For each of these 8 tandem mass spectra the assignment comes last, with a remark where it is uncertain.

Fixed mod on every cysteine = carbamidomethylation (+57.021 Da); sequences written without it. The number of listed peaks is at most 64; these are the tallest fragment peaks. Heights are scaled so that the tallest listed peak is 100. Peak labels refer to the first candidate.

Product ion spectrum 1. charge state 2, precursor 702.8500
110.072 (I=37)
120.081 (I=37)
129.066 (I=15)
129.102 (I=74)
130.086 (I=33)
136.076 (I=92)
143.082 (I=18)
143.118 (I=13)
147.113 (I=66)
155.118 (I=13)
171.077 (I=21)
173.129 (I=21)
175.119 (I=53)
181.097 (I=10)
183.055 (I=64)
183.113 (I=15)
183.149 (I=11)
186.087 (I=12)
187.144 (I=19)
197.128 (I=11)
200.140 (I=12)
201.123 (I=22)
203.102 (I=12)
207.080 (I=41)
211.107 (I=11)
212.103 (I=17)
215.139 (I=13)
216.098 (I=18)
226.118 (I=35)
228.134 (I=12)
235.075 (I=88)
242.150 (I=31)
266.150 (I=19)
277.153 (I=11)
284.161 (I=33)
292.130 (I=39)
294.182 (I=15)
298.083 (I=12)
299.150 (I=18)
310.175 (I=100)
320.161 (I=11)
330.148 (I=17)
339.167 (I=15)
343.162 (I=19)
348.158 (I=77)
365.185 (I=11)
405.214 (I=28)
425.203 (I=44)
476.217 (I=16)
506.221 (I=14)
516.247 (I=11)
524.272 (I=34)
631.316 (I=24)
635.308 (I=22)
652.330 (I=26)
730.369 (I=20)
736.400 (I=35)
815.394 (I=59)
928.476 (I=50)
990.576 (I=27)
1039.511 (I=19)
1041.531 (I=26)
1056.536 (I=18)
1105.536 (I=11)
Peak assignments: y(1) 147.113 | y(2) 310.175 | y(3) 425.203 | y(4) 524.272 | y(5) 652.330 | y(6) 815.394 | y(7) 928.476 | y(8) 1056.536 | b(2) 235.075 | b(3) 348.158 | b(4) 476.217 | y(1)-H2O 129.102 | y(1)-NH3 130.086 | y(5)-NH3 635.308 | y(8)-NH3 1039.511 | b(2)-CH4SO 171.077 | b(3)-CH4SO 284.161 | b(3)-H2O 330.148 | a(2) 207.080 | a(3) 320.161 | internal SL-CO 173.129 | internal SL-H2O 183.113 | internal QV-CO 200.140 | internal SL 201.123 | internal QV 228.134 | internal LQ 242.150 | internal LY 277.153 | internal YQ 292.130 | internal QVD 343.162 | internal QLY 405.214 | internal YQVD 506.221 | immonium Y 136.076
Peptide call: M[Oxidation]SLQLYQVDYK at M+1
Match probability: 99%

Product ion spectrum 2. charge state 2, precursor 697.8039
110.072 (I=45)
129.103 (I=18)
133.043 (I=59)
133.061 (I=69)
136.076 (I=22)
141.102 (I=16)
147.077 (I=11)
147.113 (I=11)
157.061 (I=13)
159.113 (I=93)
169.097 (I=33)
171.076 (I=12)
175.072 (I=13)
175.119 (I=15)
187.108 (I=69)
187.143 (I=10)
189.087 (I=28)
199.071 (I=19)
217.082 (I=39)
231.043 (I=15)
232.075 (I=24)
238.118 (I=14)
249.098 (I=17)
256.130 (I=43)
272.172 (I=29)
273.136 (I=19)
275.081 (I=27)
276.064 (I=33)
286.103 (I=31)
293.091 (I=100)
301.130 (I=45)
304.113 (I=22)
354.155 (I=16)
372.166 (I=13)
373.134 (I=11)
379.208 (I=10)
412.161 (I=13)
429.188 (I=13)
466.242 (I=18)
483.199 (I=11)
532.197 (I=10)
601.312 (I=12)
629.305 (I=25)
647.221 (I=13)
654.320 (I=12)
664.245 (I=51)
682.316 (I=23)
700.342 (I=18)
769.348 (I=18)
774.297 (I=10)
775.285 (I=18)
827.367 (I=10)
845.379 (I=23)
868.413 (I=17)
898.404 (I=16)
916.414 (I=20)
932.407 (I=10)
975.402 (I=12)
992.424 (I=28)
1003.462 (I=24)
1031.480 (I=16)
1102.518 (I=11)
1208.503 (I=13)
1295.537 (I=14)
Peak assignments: y(1) 133.061 | y(2) 293.091 | y(5) 664.245 | y(8) 992.424 | y(10) 1208.503 | y(11) 1295.537 | b(2) 187.108 | b(8) 868.413 | b(9) 1031.480 | b(10) 1102.518 | y(2)-H2O 275.081 | y(2)-NH3 276.064 | y(5)-NH3 647.221 | y(6)-NH3 775.285 | y(8)-NH3 975.402 | b(2)-H2O 169.097 | b(3)-H2O 256.130 | a(2) 159.113 | internal SS-CO 147.077 | internal SS-H2O 157.061 | internal SS 175.072 | internal SE-CO 189.087 | internal SE-H2O 199.071 | internal SE 217.082 | internal AC 232.075 | internal HY-CO 273.136 | internal SSE-H2O 286.103 | internal HY 301.130 | internal SSE 304.113 | internal HYA 372.166 | internal LQH 379.208 | internal QHY 429.188 | internal SLQH 466.242 | internal HYAC 532.197 | immonium H 110.072 | immonium C(cam) 133.043 | immonium Y 136.076
Peptide call: VSSESLQHYACN
Match probability: 99%

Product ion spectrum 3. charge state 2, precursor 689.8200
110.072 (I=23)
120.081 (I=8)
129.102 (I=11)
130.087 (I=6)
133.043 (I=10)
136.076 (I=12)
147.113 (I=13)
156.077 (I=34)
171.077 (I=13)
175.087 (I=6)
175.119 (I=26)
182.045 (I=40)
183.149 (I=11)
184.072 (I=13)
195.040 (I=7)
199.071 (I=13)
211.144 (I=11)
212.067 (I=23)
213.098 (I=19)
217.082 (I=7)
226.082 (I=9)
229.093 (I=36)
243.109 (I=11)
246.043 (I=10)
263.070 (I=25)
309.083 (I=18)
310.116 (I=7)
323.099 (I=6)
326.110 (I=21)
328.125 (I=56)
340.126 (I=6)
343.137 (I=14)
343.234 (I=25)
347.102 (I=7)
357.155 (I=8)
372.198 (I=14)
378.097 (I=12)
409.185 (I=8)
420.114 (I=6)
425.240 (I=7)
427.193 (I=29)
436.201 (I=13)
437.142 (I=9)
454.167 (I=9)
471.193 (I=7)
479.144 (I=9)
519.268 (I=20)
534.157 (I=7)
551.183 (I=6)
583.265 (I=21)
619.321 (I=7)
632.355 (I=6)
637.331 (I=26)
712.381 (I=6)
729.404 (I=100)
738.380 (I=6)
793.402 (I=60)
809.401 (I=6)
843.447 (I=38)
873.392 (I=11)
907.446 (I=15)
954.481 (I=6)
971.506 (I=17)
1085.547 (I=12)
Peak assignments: y(1) 175.119 | y(3) 436.201 | y(4) 583.265 | y(6) 793.402 | y(7) 907.446 | b(2) 229.093 | b(3) 343.137 | b(4) 471.193 | y(3)-CH4SO 372.198 | y(4)-CH4SO 519.268 | y(5)-CH4SO 632.355 | y(6)-CH4SO 729.404 | y(7)-CH4SO 843.447 | y(8)-CH4SO 971.506 | y(9)-CH4SO 1085.547 | b(2)-NH3 212.067 | b(3)-NH3 326.110 | b(4)-NH3 454.167 | internal NNQ 357.155 | immonium F 120.081
Peptide call: NNNQNPLFNM[Oxidation]R at M+1
Match probability: 99%

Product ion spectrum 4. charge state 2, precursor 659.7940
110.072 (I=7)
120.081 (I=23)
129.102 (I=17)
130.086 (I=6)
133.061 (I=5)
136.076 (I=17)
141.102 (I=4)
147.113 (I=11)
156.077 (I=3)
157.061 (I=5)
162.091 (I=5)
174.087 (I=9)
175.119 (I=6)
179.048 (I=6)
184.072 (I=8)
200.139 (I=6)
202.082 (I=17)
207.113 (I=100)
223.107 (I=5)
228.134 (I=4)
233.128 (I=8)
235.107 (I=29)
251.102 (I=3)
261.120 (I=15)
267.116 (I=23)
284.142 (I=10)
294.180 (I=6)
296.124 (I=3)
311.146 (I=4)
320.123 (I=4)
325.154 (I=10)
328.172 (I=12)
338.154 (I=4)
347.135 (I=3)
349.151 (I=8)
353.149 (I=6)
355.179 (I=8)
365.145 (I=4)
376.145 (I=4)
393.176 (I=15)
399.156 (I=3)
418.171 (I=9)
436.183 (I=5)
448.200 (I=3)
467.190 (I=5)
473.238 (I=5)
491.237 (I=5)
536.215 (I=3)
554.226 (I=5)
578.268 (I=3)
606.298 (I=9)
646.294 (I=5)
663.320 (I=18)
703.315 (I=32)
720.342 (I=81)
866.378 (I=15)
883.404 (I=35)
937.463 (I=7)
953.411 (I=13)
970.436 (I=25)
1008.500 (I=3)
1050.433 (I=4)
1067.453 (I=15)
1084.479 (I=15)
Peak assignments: y(1) 133.061 | y(2) 296.124 | y(3) 393.176 | y(5) 606.298 | y(6) 663.320 | y(7) 720.342 | y(8) 883.404 | y(9) 970.436 | y(10) 1084.479 | b(2) 235.107 | b(3) 349.151 | b(4) 436.183 | y(6)-NH3 646.294 | y(7)-NH3 703.315 | y(8)-NH3 866.378 | y(9)-NH3 953.411 | y(10)-NH3 1067.453 | b(4)-H2O 418.171 | a(2) 207.113 | internal NS-CO 174.087 | internal NS-H2O 184.072 | internal NS 202.082 | internal SY-CO 223.107 | internal SY 251.102 | internal GGGR 328.172 | internal NSY-H2O 347.135 | internal NSY 365.145 | immonium F 120.081 | immonium Y 136.076
Peptide call: SFNSYGGGRPYN
Match probability: 99%

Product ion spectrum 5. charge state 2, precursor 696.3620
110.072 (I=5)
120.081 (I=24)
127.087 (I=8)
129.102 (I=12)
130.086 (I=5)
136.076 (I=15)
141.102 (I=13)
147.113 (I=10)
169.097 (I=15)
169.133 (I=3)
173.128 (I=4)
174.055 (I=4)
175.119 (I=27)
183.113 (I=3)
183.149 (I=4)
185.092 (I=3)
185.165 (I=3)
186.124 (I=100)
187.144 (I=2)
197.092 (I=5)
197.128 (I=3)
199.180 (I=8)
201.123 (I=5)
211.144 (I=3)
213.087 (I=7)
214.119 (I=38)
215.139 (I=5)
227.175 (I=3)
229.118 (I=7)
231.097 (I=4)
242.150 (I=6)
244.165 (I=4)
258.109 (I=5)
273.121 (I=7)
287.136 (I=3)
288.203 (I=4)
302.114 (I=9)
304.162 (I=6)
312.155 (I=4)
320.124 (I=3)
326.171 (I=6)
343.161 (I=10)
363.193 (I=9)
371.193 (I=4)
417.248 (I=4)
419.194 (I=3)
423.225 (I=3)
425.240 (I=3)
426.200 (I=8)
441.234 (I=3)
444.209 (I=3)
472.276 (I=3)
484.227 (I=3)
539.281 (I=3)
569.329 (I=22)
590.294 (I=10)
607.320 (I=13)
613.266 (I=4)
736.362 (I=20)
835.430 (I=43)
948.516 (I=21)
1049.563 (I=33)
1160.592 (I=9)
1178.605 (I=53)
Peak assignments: y(1) 175.119 | y(2) 304.162 | y(3) 417.248 | y(4) 607.320 | y(5) 736.362 | y(6) 835.430 | y(7) 948.516 | y(8) 1049.563 | y(9) 1178.605 | b(2) 214.119 | b(3) 343.161 | b(4) 444.209 | y(2)-NH3 287.136 | y(4)-NH3 590.294 | y(9)-H2O 1160.592 | b(2)-NH3 197.092 | b(4)-H2O 426.200 | b(5)-H2O 539.281 | a(2) 186.124 | internal TI-CO 187.144 | internal TI-H2O 197.128 | internal VE-CO 201.123 | internal ET-H2O 213.087 | internal TI 215.139 | internal VE 229.118 | internal ET 231.097 | internal EW[Trp->Kynurenin]-H2O 302.114 | internal EW[Trp->Kynurenin] 320.124 | internal VEW[Trp->Kynurenin] 419.194
Peptide call: NVETIVEW[Trp->Kynurenin]IER
Match probability: 90%

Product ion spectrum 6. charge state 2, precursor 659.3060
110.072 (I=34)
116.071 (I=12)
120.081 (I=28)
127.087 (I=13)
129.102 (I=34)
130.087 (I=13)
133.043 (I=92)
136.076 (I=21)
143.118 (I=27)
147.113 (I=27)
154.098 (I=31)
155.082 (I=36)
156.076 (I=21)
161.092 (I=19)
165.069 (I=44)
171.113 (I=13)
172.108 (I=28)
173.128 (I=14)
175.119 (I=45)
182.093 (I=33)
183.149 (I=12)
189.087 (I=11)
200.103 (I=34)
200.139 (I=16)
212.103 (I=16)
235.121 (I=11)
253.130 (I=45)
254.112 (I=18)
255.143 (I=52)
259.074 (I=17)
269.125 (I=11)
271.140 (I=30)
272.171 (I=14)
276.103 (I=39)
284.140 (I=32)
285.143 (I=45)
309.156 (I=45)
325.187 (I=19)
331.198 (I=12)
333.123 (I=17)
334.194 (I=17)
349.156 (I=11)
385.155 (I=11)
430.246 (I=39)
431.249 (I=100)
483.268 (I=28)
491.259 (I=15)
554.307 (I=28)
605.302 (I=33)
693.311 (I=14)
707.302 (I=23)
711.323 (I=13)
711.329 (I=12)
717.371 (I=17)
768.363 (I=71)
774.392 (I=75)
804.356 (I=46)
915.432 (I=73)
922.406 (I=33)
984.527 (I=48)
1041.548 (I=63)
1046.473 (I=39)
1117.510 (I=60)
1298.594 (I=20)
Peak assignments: y(1) 175.119 | y(4) 491.259 | y(5) 605.302 | y(6) 768.363 | y(7) 915.432 | y(8) 1046.473 | y(9) 1117.510 | b(2) 200.103 | b(3) 271.140 | b(2)-H2O 182.093 | b(3)-H2O 253.130 | b(3)-NH3 254.112 | b(4)-NH3 385.155 | a(2) 172.108 | immonium F 120.081 | immonium Y 136.076
Peptide call: QAAMFYNSTQR at M+1
Match probability: 99%

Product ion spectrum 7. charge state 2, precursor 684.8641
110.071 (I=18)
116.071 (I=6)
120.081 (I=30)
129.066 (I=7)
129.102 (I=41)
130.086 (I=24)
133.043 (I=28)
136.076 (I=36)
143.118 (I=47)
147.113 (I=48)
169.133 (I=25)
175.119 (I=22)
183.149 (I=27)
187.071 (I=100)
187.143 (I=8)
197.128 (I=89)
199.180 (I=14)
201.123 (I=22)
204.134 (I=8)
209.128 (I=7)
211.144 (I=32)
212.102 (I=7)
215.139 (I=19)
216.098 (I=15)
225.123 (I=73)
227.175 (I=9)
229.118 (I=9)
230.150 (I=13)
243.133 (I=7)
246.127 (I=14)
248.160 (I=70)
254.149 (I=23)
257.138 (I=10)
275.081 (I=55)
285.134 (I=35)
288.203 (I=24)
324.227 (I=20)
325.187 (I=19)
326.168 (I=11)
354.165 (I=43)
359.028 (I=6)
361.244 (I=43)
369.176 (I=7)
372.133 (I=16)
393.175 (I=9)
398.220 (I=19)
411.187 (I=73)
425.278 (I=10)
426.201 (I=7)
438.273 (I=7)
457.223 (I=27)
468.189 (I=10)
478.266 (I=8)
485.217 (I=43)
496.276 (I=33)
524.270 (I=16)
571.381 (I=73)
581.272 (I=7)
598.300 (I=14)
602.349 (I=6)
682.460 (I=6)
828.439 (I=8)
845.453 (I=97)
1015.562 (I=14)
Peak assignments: y(1) 147.113 | y(2) 248.160 | y(3) 361.244 | y(5) 571.381 | y(7) 845.453 | y(9) 1015.562 | b(2) 243.133 | b(3) 354.165 | b(4) 411.187 | b(5) 524.270 | y(1)-H2O 129.102 | y(1)-NH3 130.086 | y(2)-H2O 230.150 | b(2)-H2O 225.123 | b(4)-H2O 393.175 | a(2) 215.139 | a(3) 326.168 | a(5) 496.276 | internal PII 324.227 | internal NPI 325.187 | internal CNP 372.133 | internal PIIT 425.278 | internal NPII 438.273 | internal ICNP 485.217 | immonium C(cam) 133.043
Peptide call: ELE[Dehydrated]GICNPIITK
Match probability: 75%
Close rivals: E[Dehydrated]LEGICNPIITK (confidence 10%)
The site of the modification is ambiguous.

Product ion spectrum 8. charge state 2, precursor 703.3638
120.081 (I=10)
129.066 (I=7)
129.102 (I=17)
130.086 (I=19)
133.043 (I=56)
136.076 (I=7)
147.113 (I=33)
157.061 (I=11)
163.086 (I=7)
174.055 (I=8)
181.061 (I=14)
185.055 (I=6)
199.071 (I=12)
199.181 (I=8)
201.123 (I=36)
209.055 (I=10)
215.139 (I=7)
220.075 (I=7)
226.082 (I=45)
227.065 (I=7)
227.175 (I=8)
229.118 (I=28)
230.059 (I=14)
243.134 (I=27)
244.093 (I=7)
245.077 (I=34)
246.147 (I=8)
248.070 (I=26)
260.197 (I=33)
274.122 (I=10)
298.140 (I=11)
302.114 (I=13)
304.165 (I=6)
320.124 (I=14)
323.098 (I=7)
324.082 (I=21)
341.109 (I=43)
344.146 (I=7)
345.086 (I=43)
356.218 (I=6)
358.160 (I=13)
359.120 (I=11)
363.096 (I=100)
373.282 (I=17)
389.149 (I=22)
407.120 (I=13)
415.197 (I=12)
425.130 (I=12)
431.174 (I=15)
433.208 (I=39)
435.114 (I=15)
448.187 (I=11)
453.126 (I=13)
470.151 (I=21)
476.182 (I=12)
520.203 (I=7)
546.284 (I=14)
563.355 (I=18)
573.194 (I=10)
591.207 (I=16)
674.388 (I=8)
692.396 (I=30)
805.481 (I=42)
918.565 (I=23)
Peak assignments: y(1) 147.113 | y(2) 260.197 | y(3) 373.282 | y(4) 563.355 | y(5) 692.396 | y(6) 805.481 | y(7) 918.565 | b(2) 244.093 | b(3) 359.120 | y(1)-H2O 129.102 | y(1)-NH3 130.086 | y(5)-H2O 674.388 | b(2)-H2O 226.082 | b(2)-NH3 227.065 | b(3)-H2O 341.109 | b(4)-H2O 470.151 | internal ELL 356.218 | internal DEL 358.160 | internal LEW[Trp->Kynurenin]-H2O 415.197 | internal LEW[Trp->Kynurenin] 433.208
Peptide call: ENDELLEW[Trp->Kynurenin]LLK
Match probability: 90%

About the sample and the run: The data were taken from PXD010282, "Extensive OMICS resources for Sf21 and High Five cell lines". Species in the dataset: Spodoptera frugiperda and Trichoplusia ni. Proteolytic enzyme: trypsin. Note that fragments of known charge are reported as if singly charged.